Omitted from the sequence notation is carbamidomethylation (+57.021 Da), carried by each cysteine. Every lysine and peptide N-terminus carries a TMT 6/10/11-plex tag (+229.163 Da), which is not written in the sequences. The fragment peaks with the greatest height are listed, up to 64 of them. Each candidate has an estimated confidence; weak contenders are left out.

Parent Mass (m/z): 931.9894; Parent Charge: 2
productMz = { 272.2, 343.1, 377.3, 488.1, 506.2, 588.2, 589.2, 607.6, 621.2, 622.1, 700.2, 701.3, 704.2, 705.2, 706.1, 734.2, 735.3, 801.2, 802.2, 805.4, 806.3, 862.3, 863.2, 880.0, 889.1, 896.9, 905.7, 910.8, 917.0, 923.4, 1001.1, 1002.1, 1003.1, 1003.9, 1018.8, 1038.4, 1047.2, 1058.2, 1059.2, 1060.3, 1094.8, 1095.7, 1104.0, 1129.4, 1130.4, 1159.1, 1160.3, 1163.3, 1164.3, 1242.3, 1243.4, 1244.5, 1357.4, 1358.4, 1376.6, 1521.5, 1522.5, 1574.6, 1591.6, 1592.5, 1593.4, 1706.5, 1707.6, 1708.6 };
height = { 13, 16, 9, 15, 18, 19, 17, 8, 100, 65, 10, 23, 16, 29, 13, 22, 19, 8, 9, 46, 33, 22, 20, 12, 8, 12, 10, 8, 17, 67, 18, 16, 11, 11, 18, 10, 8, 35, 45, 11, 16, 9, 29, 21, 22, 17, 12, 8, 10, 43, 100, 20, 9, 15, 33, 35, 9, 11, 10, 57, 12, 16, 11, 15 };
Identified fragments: 488.1 -> y4, 1058.2 -> y10, 1129.4 -> y11 +A, 1242.3 -> y12 +L, 1357.4 -> y13 +D, 343.1 -> b1 +L, 506.2 -> b2 +Y, 621.2 -> b3 +D, 734.2 -> b4 +L, 805.4 -> b5 +A, 862.3 -> b6 +G, 1591.6 -> b13
Peptide: LYDLAGPSSIESEPR 99%
Mass error: +1.0 ppm; Bond coverage: 8 of 14; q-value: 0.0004; Taxon: Mus musculus; Order not fixed by the main ion series: P7-E11, S12-E13, P14-R15

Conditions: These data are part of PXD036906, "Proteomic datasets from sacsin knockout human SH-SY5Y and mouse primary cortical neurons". The sample originates from Mus musculus. Cleaved with trypsin. Spectra were acquired by CID fragmentation. The fragment scans are low resolution (about ±0.5 m/z).